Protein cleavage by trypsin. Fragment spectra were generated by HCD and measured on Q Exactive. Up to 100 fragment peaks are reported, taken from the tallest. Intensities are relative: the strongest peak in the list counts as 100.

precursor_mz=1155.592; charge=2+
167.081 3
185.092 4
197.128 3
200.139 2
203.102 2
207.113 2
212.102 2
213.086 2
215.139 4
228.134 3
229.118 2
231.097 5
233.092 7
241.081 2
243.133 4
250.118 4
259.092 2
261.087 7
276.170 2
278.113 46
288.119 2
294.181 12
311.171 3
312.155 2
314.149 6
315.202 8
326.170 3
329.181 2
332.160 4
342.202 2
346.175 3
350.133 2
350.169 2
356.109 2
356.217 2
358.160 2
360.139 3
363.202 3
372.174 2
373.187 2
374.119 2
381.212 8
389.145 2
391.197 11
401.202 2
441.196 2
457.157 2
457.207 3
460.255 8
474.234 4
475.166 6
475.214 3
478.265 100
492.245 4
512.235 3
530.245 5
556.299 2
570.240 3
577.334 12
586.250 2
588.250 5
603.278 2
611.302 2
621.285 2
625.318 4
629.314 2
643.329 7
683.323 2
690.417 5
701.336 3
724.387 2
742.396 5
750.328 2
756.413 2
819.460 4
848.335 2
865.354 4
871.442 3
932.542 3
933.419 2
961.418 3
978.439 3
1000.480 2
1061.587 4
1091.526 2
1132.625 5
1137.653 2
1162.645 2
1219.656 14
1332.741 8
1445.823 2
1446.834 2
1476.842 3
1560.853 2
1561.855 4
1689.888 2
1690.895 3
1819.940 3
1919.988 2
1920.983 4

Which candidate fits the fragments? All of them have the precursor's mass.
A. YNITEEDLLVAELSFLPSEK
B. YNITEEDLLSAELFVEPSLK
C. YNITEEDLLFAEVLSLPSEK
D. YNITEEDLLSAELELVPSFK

Final answer: D, YNITEEDLLSAELELVPSFK. Tally of matched b and y ions: 14 for A, 18 for B, 14 for C and 23 for D.

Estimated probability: 99%
Fragment matches:
* 294.181 = y2+
* 381.212 = y3+
* 478.265 = y4+
* 577.334 = y5+
* 690.417 = y6+
* 819.460 = y7+
* 932.542 = y8+
* 1061.587 = y9+
* 1132.625 = y10+
* 1219.656 = y11+
* 1332.741 = y12+
* 1445.823 = y13+
* 1560.853 = y14+
* 1689.888 = y15+
* 1919.988 = y17+
* 278.113 = b2+
* 391.197 = b3+
* 492.245 = b4+
* 621.285 = b5+
* 750.328 = b6+
* 865.354 = b7+
* 978.439 = b8+
* 1091.526 = b9+
* 276.170 = y2-H2O+
* 460.255 = y4-H2O+
* 261.087 = b2-NH3+
* 373.187 = b3-H2O+
* 474.234 = b4-H2O+
* 475.214 = b4-NH3+
* 603.278 = b5-H2O+
* 848.335 = b7-NH3+
* 961.418 = b8-NH3+
* 250.118 = a2+
* 363.202 = a3+
* 167.081 = int(PS-H2O)
* 185.092 = int(PS)
* 197.128 = int(VP)
* 200.139 = int(NI-CO)
* 203.102 = int(TE-CO)
* 213.086 = int(TE-H2O)
* 215.139 = int(IT)
* 228.134 = int(NI)
* 229.118 = int(DL)
* 231.097 = int(TE)
* 241.081 = int(EE-H2O)
* 243.133 = int(EL)
* 259.092 = int(EE)
* 288.119 = int(SAE)
* 311.171 = int(NIT-H2O)
* 314.149 = int(PSF-H2O)
* 329.181 = int(NIT)
* 332.160 = int(PSF)
* 342.202 = int(DLL)
* 356.109 = int(EED-H2O)
* 356.217 = int(LEL)
* 358.160 = int(EDL)
* 360.139 = int(TEE)
* 372.174 = int(ELE)
* 374.119 = int(EED)
* 401.202 = int(LSAE)
* 475.166 = int(TEED)
* 1446.834 = y13+ M+1
* 1561.855 = y14+ M+1
* 1690.895 = y15+ M+1
* 1920.983 = y17+ M+1